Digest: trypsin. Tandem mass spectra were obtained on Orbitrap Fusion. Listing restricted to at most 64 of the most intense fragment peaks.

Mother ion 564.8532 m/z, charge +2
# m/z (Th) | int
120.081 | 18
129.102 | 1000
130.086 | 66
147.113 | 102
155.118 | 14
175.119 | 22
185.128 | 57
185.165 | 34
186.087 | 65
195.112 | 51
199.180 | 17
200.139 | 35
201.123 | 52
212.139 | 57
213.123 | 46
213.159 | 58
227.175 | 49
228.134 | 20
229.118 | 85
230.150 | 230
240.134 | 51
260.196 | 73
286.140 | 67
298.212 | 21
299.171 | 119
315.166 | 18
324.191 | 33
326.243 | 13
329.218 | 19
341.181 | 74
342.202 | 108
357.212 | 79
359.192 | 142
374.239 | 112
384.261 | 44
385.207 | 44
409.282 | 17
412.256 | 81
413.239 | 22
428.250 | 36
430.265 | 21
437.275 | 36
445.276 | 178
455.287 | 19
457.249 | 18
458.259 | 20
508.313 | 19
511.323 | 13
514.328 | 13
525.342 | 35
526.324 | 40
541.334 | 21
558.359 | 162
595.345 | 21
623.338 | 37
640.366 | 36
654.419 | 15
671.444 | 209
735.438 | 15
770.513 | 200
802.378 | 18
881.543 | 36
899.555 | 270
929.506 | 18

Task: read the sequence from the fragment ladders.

Neutral precursor mass: 1127.692 Da, from m/z 564.8532 at charge 2+.

y series, C-terminal end first, starting from the mass of water plus a proton (19.018):
y1 147.113: +128.095 = K
y2 260.196: +113.083 = L/I
y3 374.239: +114.043 = N
y4 445.276: +71.037 = A
y5 558.359: +113.083 = L/I
y6 671.444: +113.085 = L/I
y7 770.513: +99.069 = V
y8 899.555: +129.042 = E
From the final y ion to the full peptide (MH+): 229.14 = a gap that may be K + T (this step gives no order)

Stepping through the b ions from the N-terminus, beginning from a proton (1.007):
b2 230.150: +229.143 = a gap that may be K + T (this step gives no order)
b3 359.192: +129.042 = E
b4 458.259: +99.067 = V

Reading, N- to C-terminus: (229.143 Da)EVLLANLK (unresolved stretches are given as masses). L is written for L/I.

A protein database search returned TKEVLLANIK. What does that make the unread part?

TK weighs 229.143, for the gap of 229.143.
The whole peptide comes to 1127.691 Da, against 1127.692 measured.

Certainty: 99%
Fragment ions:
129.10	y1-18
899.56	y8
230.15	b2
671.44	y6
770.51	y7
445.28	y4
558.36	y5
359.19	b3
299.17	int LAN
374.24	y3
342.20	int EVL
147.11	y1
229.12	int EV
412.26	int LLAN
357.21	y3-17
341.18	b3-18
260.20	y2
130.09	y1-17
186.09	int AN
213.16	int VL
212.14	b2-18
185.13	int LA
201.12	int EV-28
227.18	int LL
213.12	b2-17
428.25	y4-17
881.54	y8-18
200.14	int NI-28
185.17	int VL-28
324.19	int EVL-18
430.27	a4
541.33	y5-17
298.21	int LLA
458.26	b4
228.13	int NI
455.29	int EVLL
199.18	int LL-28
654.42	y6-17
326.24	int VLL
514.33	y9^2